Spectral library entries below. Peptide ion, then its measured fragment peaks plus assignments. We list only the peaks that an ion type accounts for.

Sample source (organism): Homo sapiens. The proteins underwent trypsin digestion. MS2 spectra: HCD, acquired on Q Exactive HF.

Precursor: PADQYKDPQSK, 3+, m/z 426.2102
101.07	21	immonium Q
129.10	100	y1-H2O
130.09	21	y1-NH3
136.08	27	immonium Y
141.10	34	a2
147.11	20	y1
159.08	7	int AD-CO
169.10	22	b2
187.07	7	int AD
198.12	9	int PQ-CO
216.13	14	y2-H2O
226.12	27	int PQ
234.14	30	y2
244.09	12	int DQ
284.12	19	b3
313.15	8	int PQS
315.13	13	int ADQ
345.18	6	y3-NH3
384.18	6	a4
409.69	13	b7^2
412.18	22	b4
441.24	8	y4-H2O
459.26	88	y4
574.28	22	y5
590.28	15	y10^2
702.37	15	y6
865.44	8	y7
866.44	8	y7 13C
Confidence: high, 99%